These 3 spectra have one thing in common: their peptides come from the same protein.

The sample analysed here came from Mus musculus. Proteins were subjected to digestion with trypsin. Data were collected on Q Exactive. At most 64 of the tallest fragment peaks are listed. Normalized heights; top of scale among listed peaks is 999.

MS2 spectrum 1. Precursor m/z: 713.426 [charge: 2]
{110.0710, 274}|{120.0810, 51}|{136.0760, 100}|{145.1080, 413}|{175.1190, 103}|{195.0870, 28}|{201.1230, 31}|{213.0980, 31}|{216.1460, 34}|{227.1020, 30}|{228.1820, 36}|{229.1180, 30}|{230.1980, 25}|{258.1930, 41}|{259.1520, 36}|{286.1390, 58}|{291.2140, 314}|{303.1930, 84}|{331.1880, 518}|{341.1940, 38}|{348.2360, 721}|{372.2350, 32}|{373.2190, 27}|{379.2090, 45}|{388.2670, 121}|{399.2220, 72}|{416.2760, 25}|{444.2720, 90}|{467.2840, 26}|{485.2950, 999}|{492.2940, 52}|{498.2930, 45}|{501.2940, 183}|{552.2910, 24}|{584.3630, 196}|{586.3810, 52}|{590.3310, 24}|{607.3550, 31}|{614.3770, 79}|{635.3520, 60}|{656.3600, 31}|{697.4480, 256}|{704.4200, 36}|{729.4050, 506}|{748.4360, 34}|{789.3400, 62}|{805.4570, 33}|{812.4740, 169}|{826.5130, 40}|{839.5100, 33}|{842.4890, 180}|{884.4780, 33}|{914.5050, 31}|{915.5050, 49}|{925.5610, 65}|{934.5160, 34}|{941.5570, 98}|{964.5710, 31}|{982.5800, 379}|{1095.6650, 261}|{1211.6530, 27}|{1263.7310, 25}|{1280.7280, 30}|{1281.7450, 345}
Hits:
* [+144.1021]-WIGLDLVHGK[+144.1021] - 99%
Peak labels: y1+ at 291.2140, y2+ at 348.2360, y3+ at 485.2950, y4+ at 584.3630, y5+ at 697.4480, y6+ at 812.4740, y7+ at 925.5610, y8+ at 982.5800, y9+ at 1095.6650, b1+ at 331.1880, b2+ at 444.2720, b3+ at 501.2940, b4+ at 614.3770, b5+ at 729.4050, b6+ at 842.4890, b7+ at 941.5570, y3-H2O+ at 467.2840, y8-H2O+ at 964.5710, a1+ at 303.1930, a2+ at 416.2760, a4+ at 586.3810, p-H2O++ at 704.4200, int. HG at 195.0870, int. LD-CO at 201.1230, int. LD at 229.1180, int. GLD at 286.1390, int. IGLD at 399.2220, imm(H) at 110.0710, intact tag at 145.1080

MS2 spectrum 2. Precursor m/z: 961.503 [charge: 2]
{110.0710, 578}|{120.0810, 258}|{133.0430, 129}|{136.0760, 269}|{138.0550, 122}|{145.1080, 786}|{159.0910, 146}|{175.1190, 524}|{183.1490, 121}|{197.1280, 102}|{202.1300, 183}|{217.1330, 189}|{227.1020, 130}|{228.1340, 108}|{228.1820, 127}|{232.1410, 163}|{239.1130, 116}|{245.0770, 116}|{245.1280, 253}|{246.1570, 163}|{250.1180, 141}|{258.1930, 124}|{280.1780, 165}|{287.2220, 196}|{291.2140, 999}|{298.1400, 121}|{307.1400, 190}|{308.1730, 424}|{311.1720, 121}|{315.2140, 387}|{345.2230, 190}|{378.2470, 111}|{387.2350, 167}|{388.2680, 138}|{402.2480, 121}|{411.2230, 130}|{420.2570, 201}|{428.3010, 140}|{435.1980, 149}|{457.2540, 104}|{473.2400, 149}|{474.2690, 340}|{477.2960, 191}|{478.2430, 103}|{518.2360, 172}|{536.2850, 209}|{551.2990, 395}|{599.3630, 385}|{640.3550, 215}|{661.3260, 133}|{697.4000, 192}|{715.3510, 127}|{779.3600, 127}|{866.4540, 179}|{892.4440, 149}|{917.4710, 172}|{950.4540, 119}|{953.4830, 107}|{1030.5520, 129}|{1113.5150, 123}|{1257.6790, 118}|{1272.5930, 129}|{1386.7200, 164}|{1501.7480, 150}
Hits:
* [+144.1021]-YIN[+0.9840]ENLIINTDELGR - 99%
Peak labels: y1+ at 175.1190, y2+ at 232.1410, y3+ at 345.2230, y4+ at 474.2690, y8+ at 917.4710, y9+ at 1030.5520, y11+ at 1257.6790, y12+ at 1386.7200, y13+ at 1501.7480, b1+ at 308.1730, b3+ at 536.2850, b5+ at 779.3600, b6+ at 892.4440, a1+ at 280.1780, imm(Y) at 136.0760, intact tag at 145.1080

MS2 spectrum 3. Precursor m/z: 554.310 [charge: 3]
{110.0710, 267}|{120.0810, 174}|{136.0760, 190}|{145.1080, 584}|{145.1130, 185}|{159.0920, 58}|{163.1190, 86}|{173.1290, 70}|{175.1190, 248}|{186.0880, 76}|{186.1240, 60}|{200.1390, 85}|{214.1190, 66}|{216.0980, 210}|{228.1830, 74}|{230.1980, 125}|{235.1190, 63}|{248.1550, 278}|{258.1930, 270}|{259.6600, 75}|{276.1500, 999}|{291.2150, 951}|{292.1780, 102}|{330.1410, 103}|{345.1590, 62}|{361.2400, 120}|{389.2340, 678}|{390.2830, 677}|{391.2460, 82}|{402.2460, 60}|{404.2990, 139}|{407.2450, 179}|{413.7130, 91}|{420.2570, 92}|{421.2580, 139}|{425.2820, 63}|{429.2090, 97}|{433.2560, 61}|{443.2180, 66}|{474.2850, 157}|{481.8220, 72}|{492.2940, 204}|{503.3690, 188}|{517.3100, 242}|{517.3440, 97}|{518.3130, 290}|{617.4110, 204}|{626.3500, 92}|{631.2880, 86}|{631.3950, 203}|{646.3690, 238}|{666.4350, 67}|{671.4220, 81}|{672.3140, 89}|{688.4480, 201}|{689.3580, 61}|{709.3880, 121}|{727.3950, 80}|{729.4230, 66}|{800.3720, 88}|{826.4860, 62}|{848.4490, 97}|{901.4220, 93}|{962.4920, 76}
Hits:
* SQNVMAAASIANIVK[+144.1021] - 99%
Peak labels: y1+ at 291.2150, y2+ at 390.2830, y3+ at 503.3690, y4+ at 617.4110, y5+ at 688.4480, b2+ at 216.0980, b3+ at 330.1410, b4+ at 429.2090, b6+ at 631.2880, y5-NH3+ at 671.4220, int. AAA at 214.1190, int. NVM at 345.1590, intact tag at 145.1080

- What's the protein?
  T-complex protein 1 subunit alpha (Tcp1, P11983).

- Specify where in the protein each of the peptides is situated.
  SQNVMAAASIANIVK (19-33), YINENLIINTDELGR (131-145), WIGLDLVHGK (485-494).

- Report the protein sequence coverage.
  7% (40 of 556 residues).